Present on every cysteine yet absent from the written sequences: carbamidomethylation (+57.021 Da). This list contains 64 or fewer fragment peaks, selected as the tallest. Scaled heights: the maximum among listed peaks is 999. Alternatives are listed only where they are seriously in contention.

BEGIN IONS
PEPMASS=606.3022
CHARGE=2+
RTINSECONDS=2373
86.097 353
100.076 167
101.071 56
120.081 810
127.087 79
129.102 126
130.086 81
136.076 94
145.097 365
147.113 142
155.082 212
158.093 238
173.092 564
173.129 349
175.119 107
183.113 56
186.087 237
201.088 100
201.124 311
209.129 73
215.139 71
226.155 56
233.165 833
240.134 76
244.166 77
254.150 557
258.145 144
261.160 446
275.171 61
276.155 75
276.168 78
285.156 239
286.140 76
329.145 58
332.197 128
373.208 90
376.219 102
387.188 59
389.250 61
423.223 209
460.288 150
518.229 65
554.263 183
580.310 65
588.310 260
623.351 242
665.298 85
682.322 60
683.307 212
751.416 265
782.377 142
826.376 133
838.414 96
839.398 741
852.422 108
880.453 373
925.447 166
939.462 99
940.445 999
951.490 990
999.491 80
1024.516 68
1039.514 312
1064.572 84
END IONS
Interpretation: ATVTGVEMFQ(+0.98)K
Reliability: 0.98
Chemical formula: C53H86N12O18S | Theoretical neutral mass: 1210.5904 Da | Precursor mass error: -0.4 ppm | Explained intensity: 50% | Cleavages seen: 9 of 10 | From protein: Elongation factor Tu (tuf, P74227) | Location: 254-264 | Taxon: Synechocystis sp. | Measured neutral mass: 1210.590 Da
Peak annotations: {"120.081": "imm(F)", "129.102": "y1-H2O", "130.086": "y1-NH3", "145.097": "a2", "147.113": "y1", "155.082": "b2-H2O", "173.092": "b2", "173.129": "internal TV-CO", "183.113": "internal TV-H2O", "201.124": "internal TV", "244.166": "a3", "254.150": "b3-H2O", "258.145": "y2-H2O", "276.155": "y2", "286.140": "internal GVE", "373.208": "b4", "387.188": "internal TGVE", "423.223": "y3", "554.263": "y4", "665.298": "y5-H2O", "683.307": "y5", "782.377": "y6", "839.398": "y7", "940.445": "y8", "1039.514": "y9"}

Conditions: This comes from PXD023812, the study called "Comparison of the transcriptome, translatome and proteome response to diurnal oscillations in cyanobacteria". The sample was obtained from Synechocystis sp. PCC 6803 substr. GT-I. The sample: strain: PCC 6803 substrain GT-I; material: cells; medium: BG-11; setting: turbidostat photobioreactor, artificial day-night light regime, 7% CO2. Enzyme: trypsin. Run on Q Exactive HF, fragmented with HCD.